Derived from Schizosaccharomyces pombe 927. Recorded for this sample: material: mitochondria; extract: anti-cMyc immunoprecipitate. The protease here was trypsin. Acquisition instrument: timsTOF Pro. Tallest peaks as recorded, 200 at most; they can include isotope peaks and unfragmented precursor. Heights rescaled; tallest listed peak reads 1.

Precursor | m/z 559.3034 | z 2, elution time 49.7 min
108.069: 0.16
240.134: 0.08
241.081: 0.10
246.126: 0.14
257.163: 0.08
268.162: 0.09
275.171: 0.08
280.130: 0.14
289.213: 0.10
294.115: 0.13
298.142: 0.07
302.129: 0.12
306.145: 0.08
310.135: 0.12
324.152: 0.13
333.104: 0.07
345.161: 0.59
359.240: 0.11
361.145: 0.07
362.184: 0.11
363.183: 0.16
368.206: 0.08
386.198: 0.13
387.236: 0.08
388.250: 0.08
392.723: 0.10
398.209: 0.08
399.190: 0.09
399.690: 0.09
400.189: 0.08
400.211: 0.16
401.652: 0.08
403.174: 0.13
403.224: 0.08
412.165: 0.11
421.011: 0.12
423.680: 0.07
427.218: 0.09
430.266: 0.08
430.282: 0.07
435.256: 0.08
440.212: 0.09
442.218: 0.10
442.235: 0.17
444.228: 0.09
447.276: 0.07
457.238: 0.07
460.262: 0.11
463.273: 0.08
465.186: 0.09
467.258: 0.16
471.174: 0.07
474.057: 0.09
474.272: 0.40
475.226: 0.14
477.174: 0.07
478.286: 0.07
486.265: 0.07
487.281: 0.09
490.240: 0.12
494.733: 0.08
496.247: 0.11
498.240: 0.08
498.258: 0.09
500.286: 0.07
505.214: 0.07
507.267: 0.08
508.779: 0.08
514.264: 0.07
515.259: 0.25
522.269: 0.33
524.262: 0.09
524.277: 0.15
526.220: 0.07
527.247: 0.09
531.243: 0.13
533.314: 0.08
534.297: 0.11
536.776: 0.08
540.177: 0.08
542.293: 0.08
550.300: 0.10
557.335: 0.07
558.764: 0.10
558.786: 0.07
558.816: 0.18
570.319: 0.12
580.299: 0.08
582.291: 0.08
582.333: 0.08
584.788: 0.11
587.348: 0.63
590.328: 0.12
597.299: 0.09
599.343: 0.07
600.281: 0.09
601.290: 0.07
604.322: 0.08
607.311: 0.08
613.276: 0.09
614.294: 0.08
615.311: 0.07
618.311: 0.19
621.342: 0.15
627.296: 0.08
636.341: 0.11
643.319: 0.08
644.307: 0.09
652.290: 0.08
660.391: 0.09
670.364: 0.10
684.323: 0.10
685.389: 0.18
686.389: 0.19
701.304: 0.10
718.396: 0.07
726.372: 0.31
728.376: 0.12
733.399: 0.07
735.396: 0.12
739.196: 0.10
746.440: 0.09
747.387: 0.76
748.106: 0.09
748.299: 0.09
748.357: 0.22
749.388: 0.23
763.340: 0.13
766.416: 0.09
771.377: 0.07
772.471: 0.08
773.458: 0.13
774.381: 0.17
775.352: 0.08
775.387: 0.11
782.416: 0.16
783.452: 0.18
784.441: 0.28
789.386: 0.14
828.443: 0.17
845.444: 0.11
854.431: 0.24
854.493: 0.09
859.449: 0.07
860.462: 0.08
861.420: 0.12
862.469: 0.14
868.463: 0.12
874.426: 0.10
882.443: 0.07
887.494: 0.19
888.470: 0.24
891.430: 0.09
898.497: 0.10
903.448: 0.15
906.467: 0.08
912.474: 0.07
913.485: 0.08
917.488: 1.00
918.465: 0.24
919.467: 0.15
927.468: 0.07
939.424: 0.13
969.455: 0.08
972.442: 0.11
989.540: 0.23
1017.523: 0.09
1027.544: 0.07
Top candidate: TVGIC(+57.02)LAQQK (0.90)
Modified residues: carbamidomethylation on C5 | Calculated monoisotopic mass: 1116.5961 Da | Explained intensity: 17% | Bond coverage: 8 of 9 | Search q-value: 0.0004 | Taxon: Schizosaccharomyces pombe | Neutral mass: 1116.592 Da
Fragment matches: 275.171 -> y2+ | 403.224 -> y3+ | 474.272 -> y4+ | 587.348 -> y5+ | 747.387 -> y6+ | 860.462 -> y7+ | 917.488 -> y8+ | 508.779 -> y9++ | 257.163 -> y2-H2O+ | 386.198 -> y3-NH3+ | 457.238 -> y4-NH3+ | 570.319 -> y5-NH3+ | 240.134 -> b3-H2O+ | 550.300 -> parent-H2O++